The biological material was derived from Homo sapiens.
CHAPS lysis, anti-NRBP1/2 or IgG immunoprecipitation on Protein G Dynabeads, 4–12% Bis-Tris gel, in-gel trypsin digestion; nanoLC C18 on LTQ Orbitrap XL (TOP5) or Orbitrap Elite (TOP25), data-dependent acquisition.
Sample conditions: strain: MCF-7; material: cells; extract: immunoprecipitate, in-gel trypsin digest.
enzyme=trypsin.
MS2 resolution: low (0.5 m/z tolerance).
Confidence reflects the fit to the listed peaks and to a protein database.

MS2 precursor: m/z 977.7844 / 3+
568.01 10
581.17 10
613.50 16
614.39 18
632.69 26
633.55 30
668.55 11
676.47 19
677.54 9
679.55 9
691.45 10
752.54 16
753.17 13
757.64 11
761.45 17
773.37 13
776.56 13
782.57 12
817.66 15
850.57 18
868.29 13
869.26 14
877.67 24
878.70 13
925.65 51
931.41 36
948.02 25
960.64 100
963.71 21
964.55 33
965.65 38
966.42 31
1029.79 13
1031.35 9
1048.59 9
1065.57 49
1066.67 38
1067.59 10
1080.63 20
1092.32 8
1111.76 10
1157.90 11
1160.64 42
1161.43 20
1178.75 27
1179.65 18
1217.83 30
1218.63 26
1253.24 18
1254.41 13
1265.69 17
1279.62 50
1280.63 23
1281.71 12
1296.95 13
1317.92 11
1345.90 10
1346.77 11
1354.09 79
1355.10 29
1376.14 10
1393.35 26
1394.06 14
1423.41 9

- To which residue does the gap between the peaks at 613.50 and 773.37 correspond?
  That is a gap of 159.87, so it matches cysteine (C) with carbamidomethylation (residue mass 160.03).

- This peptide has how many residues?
  The peptide has 26 residues.

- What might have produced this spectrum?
  * PQNSADC(+57.02)TYNLSSTLTLTSTQYNSHK (confidence 0.99)

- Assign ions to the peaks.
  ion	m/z
b6	613.50
b7	773.37
y6	776.56
b16^2 or y7	877.67
y17^2	948.02
y8	964.55
y18^2	1029.79
y9-NH3	1048.59
y9	1065.57
y9 13C	1066.67
y10	1178.75
y10 13C	1179.65
y21^2	1217.83
y22^2	1253.24
y11	1279.62
y11 13C	1280.63
y23^2	1296.95
y24^2	1354.09
b25^2	1393.35

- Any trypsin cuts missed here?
  No missed sites.

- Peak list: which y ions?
  y6, y8, y9, y10, y11, y17, y18, y21, y22, y23 and y24.